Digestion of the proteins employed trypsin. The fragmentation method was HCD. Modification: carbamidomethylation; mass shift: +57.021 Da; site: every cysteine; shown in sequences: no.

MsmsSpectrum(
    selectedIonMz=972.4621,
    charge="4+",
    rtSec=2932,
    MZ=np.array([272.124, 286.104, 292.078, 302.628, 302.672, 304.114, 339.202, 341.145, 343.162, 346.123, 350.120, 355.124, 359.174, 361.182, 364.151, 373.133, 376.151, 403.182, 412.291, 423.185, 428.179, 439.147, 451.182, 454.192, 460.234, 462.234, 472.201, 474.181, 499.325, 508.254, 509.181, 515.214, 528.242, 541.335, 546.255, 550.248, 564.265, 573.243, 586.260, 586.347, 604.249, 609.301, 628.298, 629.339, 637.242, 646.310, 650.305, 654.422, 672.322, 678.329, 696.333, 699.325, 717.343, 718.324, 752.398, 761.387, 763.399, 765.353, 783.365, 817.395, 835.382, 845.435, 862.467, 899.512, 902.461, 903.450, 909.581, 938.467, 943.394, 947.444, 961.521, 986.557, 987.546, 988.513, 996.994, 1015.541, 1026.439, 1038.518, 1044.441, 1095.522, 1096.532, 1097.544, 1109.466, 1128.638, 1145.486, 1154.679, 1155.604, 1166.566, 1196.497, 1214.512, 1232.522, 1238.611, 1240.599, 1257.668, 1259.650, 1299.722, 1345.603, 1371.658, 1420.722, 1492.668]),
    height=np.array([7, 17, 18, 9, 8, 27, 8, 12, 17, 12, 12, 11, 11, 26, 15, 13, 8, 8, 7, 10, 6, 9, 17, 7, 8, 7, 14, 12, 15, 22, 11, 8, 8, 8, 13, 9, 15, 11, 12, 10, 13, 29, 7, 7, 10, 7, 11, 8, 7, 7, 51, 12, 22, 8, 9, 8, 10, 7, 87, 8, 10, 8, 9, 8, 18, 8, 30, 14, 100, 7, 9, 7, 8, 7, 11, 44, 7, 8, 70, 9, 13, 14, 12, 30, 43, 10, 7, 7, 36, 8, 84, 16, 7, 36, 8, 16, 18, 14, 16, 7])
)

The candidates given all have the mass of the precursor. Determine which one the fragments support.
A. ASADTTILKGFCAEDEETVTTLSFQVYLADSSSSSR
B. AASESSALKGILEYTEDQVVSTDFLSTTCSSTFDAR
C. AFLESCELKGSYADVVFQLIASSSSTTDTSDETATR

Option: B; peptide: AASESSALKGILEYTEDQVVSTDFLSTTCSSTFDAR. The b and y ion matches total 1 for A, 26 for B and 0 for C.

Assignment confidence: 99%
Marked peaks:
y8: 943.394
y7: 783.365
y11: 1232.522
y9: 1044.441
y6: 696.333
b11: 1015.541
y10: 1145.486
b13: 1257.668
b12: 1128.638
y5: 609.301
internal-SES: 304.114
y3: 361.182
b8: 717.343
y4: 508.254
y12: 1345.603
b10: 902.461
internal-DQV: 343.162
internal-SES-H2O: 286.104
internal-STDF: 451.182
b14: 1420.722
internal-TDF: 364.151
y8²⁺: 472.201
b26²⁺: 1371.658
b18-H2O²⁺: 938.467
b7: 604.249
internal-EDQ: 373.133
internal-TEDQ: 474.181
b8-H2O: 699.325
internal-TED: 346.123
b4-H2O: 341.145
b19²⁺: 996.994
internal-EDQ-H2O: 355.124
y10²⁺: 573.243
internal-SSTF: 423.185
b15-H2O²⁺: 752.398
a11: 987.546
b15²⁺: 761.387
internal-VSTD: 403.182
y11-H2O: 1214.512
b6-H2O: 515.214
b9: 845.435
b16-NH3²⁺: 817.395
b13²⁺: 629.339
y13: 1492.668
internal-LKGI: 412.291
y6-H2O: 678.329
b18²⁺: 947.444
y9-H2O: 1026.439
y7-H2O: 765.353
b5-H2O: 428.179